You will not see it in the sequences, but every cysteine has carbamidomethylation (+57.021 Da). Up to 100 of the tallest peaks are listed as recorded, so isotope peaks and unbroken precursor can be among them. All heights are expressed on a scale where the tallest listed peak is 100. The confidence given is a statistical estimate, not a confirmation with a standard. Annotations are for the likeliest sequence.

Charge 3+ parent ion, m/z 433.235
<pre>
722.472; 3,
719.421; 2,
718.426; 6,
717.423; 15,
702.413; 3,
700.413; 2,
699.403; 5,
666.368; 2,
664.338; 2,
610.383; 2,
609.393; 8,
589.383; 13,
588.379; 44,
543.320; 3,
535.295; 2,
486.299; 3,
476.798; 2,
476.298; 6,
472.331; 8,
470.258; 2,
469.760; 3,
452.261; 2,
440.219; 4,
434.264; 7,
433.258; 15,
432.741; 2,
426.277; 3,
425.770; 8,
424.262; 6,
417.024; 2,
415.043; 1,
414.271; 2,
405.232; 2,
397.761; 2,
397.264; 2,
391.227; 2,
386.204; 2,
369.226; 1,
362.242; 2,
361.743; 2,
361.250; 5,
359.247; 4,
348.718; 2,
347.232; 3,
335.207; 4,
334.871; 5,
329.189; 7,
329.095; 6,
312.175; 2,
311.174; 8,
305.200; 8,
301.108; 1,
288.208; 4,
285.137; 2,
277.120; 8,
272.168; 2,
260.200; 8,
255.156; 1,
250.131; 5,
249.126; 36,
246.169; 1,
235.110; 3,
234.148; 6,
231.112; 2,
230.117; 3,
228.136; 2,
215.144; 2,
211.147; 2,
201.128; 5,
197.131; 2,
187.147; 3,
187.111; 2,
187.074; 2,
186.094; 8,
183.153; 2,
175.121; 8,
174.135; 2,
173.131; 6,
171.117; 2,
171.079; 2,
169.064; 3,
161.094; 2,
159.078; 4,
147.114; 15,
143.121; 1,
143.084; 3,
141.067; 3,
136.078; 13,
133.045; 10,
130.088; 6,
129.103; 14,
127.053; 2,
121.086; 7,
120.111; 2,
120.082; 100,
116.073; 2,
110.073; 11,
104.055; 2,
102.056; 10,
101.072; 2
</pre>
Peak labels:
175.121 y1
359.247 y3
472.331 y4
609.393 y5
305.200 y5^2
722.472 y6
361.743 y6^2
397.264 y7^2
425.770 y8^2
476.298 y9^2
187.074 b2
169.064 b2-H2O
329.095 b3-H2O
102.056 a1
159.078 a2
110.073 imm(H)
133.045 imm(C(cam))
362.242 y6^2 isotope
476.798 y9^2 isotope
Rank 1: EGCTGALHILAR - 98%
Modifications: only the fixed ones | Elemental formula: C54H92N18O17S | Share of listed intensity explained: 18% | Cleavages seen: 9 of 11 | Residues the ladder does not order: E1-G2, L10-A11

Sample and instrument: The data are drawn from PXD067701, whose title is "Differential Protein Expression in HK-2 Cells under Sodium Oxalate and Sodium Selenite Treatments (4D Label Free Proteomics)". Material from Homo sapiens was analysed. The sample: strain: HK-2; material: cells; treatment: sodium oxalate. Digestion was done with trypsin. Instrument: Q Exactive, HCD.